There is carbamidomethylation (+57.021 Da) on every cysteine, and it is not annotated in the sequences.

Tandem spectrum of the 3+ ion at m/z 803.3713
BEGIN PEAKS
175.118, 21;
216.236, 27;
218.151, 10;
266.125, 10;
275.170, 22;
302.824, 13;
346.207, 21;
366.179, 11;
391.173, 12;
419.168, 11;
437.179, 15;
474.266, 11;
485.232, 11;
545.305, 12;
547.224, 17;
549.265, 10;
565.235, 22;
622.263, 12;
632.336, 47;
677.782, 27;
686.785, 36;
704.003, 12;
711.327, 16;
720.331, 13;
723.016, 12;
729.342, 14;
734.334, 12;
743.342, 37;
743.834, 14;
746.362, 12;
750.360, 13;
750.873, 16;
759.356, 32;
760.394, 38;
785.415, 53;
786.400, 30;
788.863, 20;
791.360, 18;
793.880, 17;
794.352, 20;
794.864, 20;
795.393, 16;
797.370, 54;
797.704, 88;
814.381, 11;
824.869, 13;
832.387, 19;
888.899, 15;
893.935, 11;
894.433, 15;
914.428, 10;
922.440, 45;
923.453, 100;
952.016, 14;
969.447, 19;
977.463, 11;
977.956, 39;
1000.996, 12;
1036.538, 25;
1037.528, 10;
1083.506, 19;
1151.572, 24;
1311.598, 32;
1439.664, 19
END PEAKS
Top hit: (ac)-EAGHQGPLHQCDIYQSAQAGAK, 0.55
Peak assignments: 218.151 y2 | 266.125 internal HQ | 275.170 y3 | 346.207 y4 | 419.168 b4-H2O | 437.179 b4 | 474.266 y5 | 485.232 b9++ | 545.305 y6 | 547.224 b5-H2O | 549.265 b10++ | 565.235 b5 | 622.263 b6 | 632.336 y7 | 677.782 b12-H2O++ | 686.785 b12++ | 711.327 y13-H2O++ | 720.331 y13++ | 734.334 b13-H2O++ | 743.342 b13++ | 760.394 y8 | 788.863 y14++ | 797.370 parent-H2O+++ | 797.704 parent-NH3+++ | 814.381 b8-H2O | 824.869 b14++ | 832.387 b8 | 888.899 b15++ | 893.935 y16++ | 894.433 y16++ iso1 | 922.440 y17++ | 923.453 y9 | 969.447 b9 | 977.463 y18-H2O++ | 977.956 y18-NH3++ | 1036.538 y10 | 1083.506 y20++ | 1151.572 y11 | 1311.598 y12 | 1439.664 y13

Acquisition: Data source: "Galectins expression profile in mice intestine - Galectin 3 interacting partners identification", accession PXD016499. Taxonomy: Mus musculus. Experimental condition: strain: C57BL/6; material: jejunum enterocytes. The sample was digested using trypsin. Peptides were fragmented with HCD.